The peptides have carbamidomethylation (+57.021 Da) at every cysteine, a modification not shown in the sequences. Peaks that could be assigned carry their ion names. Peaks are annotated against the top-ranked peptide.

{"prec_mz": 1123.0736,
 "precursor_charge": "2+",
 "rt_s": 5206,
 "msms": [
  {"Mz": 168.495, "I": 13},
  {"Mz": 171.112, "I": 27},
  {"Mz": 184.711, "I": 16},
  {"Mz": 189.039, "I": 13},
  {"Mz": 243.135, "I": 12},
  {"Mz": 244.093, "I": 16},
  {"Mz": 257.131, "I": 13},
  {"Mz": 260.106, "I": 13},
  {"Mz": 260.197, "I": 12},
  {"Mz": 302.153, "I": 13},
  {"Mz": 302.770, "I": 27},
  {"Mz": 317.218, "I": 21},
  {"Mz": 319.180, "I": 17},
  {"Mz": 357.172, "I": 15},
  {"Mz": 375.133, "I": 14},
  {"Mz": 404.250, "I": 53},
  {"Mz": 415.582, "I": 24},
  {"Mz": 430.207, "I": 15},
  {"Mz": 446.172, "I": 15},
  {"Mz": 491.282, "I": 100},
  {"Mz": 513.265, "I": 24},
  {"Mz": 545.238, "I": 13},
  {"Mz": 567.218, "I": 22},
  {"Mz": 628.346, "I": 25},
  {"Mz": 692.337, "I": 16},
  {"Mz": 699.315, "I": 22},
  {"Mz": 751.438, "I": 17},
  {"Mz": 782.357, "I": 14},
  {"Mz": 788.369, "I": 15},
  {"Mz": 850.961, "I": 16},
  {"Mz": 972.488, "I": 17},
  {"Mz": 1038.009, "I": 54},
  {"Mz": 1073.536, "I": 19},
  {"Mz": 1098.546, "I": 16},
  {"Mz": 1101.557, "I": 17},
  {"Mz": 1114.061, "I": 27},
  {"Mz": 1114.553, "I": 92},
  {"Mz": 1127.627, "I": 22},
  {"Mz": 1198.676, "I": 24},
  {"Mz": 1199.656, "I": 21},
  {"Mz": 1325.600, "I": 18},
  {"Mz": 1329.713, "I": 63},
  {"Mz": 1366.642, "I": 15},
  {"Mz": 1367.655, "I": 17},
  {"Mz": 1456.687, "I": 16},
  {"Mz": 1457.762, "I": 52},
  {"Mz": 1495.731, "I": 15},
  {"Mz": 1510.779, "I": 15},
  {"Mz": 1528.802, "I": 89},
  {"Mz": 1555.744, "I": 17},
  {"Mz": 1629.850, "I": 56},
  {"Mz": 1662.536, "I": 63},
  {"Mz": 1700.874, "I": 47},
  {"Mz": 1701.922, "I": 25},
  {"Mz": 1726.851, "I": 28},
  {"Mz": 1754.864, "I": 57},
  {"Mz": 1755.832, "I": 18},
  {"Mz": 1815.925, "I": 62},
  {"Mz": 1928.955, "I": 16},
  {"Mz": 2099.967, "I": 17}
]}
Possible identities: unknown

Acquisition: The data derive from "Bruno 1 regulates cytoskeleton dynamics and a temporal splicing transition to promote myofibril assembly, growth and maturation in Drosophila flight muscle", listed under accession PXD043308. The sample originates from Drosophila melanogaster. Protease for the digest: trypsin. The peptide ions were fragmented by HCD; the mass spectrometer was Q Exactive HF.